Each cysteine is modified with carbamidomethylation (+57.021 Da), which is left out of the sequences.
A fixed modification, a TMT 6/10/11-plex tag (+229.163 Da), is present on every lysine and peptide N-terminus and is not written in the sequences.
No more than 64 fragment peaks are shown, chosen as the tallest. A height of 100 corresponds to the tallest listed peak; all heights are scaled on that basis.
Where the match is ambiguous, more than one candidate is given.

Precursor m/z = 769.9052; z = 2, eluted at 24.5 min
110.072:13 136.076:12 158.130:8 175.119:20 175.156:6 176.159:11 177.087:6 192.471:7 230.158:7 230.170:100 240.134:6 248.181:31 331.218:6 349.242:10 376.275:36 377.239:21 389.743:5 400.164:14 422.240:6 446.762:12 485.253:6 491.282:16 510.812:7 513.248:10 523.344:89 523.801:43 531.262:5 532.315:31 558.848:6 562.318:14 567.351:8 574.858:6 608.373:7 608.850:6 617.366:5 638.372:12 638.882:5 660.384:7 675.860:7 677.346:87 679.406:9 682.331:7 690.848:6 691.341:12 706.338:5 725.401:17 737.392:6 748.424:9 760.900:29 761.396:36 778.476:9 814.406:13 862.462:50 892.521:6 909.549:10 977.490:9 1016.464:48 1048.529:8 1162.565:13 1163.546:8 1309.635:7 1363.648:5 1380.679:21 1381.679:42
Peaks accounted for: 376.275 (y1 +K); 523.344 (y2 +F); 638.372 (y3 +D); 725.401 (y4 +S); 862.462 (y5 +H); 977.490 (y6 +D); 1048.529 (y7 +A); 1162.565 (y8 +N); 377.239 (b1 +F); 491.282 (b2 +N); 562.318 (b3 +A); 677.346 (b4 +D); 814.406 (b5 +H); 1016.464 (b7 +SD); 349.242 (a1); 760.900 (precursor-H2O 2+); 761.396 (precursor-NH3 2+); 110.072 (imm(H)); 230.170 (tag ion)
First choice: FNADHSDFK [very high]
Calculated mass: 1537.7931 Da
Precursor mass error: +1.8 ppm
Matched intensity: 56%

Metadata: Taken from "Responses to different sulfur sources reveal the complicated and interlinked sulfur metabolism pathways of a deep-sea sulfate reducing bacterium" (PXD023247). Sampled organism(s): Oceanidesulfovibrio marinus. A sulfate-reducing bacterium isolated from deep-sea cold seep sediment was grown in sulfate-reducing medium with different added sulfur sources (sulfate, thiosulfate, sulfite, sulfide) or incubated in situ at a cold seep versus the laboratory, and its proteome was compared by TMT-labelled quantitative proteomics. The runs are high-pH reverse-phase fractions of a pooled TMT-labelled peptide mixture. Conditions of this sample: run type: fraction series; strain: CS1; material: cells. The digest was prepared with trypsin. The instrument was Q Exactive Plus, and the fragmentation method was HCD.